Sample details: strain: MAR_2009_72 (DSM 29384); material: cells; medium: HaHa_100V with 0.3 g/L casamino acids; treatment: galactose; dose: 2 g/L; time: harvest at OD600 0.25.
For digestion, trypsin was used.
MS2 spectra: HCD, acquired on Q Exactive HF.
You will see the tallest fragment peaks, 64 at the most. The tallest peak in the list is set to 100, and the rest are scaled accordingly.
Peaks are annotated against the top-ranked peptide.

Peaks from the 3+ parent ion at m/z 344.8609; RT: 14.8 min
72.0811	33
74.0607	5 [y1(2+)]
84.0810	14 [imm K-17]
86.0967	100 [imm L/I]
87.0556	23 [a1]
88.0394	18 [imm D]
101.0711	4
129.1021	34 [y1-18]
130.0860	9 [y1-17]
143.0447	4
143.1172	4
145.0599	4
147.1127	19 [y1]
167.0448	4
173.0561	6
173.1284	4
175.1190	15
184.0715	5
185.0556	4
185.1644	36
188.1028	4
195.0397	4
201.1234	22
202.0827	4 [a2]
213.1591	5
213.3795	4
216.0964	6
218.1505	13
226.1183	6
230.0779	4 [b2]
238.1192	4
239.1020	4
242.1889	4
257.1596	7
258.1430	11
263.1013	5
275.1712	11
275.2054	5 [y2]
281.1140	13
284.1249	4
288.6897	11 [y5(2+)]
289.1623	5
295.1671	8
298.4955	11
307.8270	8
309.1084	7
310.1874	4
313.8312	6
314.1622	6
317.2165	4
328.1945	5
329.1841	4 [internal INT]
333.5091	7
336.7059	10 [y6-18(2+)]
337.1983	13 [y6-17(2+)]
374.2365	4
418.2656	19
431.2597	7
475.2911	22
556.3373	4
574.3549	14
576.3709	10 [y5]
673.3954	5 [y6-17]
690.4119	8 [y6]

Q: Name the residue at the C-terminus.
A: K (lysine).

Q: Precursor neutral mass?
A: 1031.561 Da; that is (m/z − 1.00728) times 3.

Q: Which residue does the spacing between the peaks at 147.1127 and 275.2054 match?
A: Gap of 128.0927 observed, consistent with residue mass 128.0950 for lysine (K).

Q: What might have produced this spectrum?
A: NDINTSIKK, fairly confident